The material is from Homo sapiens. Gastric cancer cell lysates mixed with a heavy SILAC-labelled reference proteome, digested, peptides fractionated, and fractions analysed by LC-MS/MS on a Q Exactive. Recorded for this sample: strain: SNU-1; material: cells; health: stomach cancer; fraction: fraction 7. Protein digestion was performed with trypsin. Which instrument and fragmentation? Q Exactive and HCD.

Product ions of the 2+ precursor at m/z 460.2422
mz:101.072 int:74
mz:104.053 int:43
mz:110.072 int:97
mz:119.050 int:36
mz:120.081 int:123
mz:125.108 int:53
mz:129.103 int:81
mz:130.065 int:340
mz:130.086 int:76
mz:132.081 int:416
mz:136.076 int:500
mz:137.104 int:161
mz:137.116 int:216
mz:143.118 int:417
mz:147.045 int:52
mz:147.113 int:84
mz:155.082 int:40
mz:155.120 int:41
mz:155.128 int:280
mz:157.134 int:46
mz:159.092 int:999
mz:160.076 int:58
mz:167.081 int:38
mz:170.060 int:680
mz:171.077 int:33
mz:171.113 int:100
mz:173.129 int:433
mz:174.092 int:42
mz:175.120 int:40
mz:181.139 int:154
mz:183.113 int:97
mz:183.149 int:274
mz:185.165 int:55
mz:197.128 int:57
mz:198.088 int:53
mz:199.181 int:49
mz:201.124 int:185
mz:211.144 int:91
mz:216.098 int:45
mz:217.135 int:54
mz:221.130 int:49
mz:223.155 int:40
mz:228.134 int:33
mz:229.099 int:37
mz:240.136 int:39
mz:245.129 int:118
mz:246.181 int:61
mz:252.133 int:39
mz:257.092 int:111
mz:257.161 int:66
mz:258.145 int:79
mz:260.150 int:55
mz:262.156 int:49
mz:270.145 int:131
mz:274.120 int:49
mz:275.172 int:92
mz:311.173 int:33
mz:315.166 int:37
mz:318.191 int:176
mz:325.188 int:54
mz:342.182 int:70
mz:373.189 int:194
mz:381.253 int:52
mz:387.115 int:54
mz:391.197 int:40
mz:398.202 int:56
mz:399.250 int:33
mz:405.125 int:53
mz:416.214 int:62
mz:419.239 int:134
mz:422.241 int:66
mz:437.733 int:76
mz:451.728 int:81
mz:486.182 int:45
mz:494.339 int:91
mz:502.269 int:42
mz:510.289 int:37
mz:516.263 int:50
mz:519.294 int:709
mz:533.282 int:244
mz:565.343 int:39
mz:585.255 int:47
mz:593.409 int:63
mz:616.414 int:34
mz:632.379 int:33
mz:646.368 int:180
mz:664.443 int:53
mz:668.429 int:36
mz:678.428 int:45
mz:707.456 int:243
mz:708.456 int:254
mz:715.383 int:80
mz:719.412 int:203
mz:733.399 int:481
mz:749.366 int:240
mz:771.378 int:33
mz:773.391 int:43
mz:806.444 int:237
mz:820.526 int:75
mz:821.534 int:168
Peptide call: WSLNTYK(+8) - 0.99
PTMs: a heavy SILAC label on K7 | Chemical formula: C37[13C]6H62N8[15N]2O12 | Calculated monoisotopic mass: 918.4691 Da | Precursor error: +0.8 ppm | Explained intensity: 27% | Bond coverage: 6 of 6 | Protein: Arfaptin-1 (ARFIP1, P53367) | Organism: Homo sapiens
Fragment matches:
- imm Y, 136.076
- y(1)-H2O, 137.116
- y(1), 155.128
- imm W, 159.092
- b(2), 274.120
- SLN internal, 315.166
- y(2), 318.191
- SLNT internal, 416.214
- y(3), 419.239
- p-NH3++, 451.728
- y(4), 533.282
- y(5), 646.368
- y(6)-H2O, 715.383
- y(6), 733.399